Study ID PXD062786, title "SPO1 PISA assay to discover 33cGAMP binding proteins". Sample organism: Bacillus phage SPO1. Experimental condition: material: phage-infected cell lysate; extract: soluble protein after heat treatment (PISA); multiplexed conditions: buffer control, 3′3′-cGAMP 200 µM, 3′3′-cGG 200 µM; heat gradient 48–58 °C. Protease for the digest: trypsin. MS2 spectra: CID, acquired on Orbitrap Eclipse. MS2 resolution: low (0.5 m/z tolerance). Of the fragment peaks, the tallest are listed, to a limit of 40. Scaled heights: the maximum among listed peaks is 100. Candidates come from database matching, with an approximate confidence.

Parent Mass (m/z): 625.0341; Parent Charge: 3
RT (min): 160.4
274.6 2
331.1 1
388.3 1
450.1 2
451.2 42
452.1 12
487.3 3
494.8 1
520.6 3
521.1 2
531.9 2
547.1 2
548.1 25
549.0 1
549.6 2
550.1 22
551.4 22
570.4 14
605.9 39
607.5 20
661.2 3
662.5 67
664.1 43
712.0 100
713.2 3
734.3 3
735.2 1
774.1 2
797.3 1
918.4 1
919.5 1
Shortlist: {"[TMTpro]-AYDVSEAVALVK[TMTpro]": "strong"}
Molecular formula: C73[13C]14H143N15[15N]4O25; Monoisotopic mass: 1872.0854 Da; Error: -2.6 ppm; Share of listed intensity explained: 68%; Cleavages seen: 5 of 11; Residues whose order the peaks leave open: A1-A7
Peak assignments:
* 451.2 = y1
* 452.1 = y1 iso1
* 520.6 = b7(2+)
* 550.1 = y2
* 570.4 = b8(2+)
* 605.9 = b9(2+)
* 662.5 = b10(2+)
* 712.0 = b11(2+)
* 734.3 = y4
* 735.2 = y4 iso1